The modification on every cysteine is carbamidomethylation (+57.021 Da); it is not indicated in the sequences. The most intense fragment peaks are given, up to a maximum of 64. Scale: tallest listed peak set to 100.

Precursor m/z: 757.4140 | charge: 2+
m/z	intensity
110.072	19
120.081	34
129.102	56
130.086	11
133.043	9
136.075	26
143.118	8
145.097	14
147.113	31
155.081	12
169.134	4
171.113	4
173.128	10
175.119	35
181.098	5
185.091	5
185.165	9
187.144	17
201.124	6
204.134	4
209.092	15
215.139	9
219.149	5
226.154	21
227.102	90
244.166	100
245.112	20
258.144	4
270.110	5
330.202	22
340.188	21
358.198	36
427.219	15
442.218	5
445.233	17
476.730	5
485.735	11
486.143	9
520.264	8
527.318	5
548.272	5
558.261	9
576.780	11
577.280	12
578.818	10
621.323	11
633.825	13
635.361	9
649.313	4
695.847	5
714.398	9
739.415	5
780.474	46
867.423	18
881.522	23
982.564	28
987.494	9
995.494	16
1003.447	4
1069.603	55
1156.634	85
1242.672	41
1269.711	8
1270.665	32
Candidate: [+42.0106]-TTLSSTTPRPSVPK - 99%
PTMs: acetylation on the N-terminus; Formula: C65H112N18O23; Theoretical neutral mass: 1512.8148 Da; Precursor mass error: -0.9 ppm; Intensity explained: 68%; Bonds covered: 9 of 13; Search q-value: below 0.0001; Precursor neutral mass: 1512.813 Da
Matched peaks:
110.072	19	?
120.081	34	?
129.102	56	y1-H2O
130.086	11	y1-NH3
133.043	9	?
136.075	26	?
143.118	8	?
145.097	14	?
147.113	31	y1
155.081	12	?
169.134	4	?
171.113	4	?
173.128	10	LS-CO internal
175.119	35	?
181.098	5	?
185.091	5	PS internal
185.165	9	?
187.144	17	TL-CO internal
201.124	6	LS internal
204.134	4	?
209.092	15	?
215.139	9	TL internal
219.149	5	?
226.154	21	y2-H2O
227.102	90	b2-H2O
244.166	100	y2
245.112	20	b2
258.144	4	?
270.110	5	?
330.202	22	a3
340.188	21	b3-H2O
358.198	36	b3
427.219	15	b4-H2O
442.218	5	?
445.233	17	b4
476.730	5	?
485.735	11	?
486.143	9	?
520.264	8	?
527.318	5	y5
548.272	5	?
558.261	9	?
576.780	11	?
577.280	12	?
578.818	10	y11++
621.323	11	?
633.825	13	?
635.361	9	y12++
649.313	4	?
695.847	5	?
714.398	9	?
739.415	5	?
780.474	46	y7
867.423	18	?
881.522	23	y8
982.564	28	y9
987.494	9	?
995.494	16	?
1003.447	4	?
1069.603	55	y10
1156.634	85	y11
1242.672	41	a12
1269.711	8	y12
1270.665	32	b12

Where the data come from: Organism(s): Phaeodactylum tricornutum. Conditions of this sample: material: cells. Proteolysis was carried out with trypsin. The data come from Q Exactive Plus.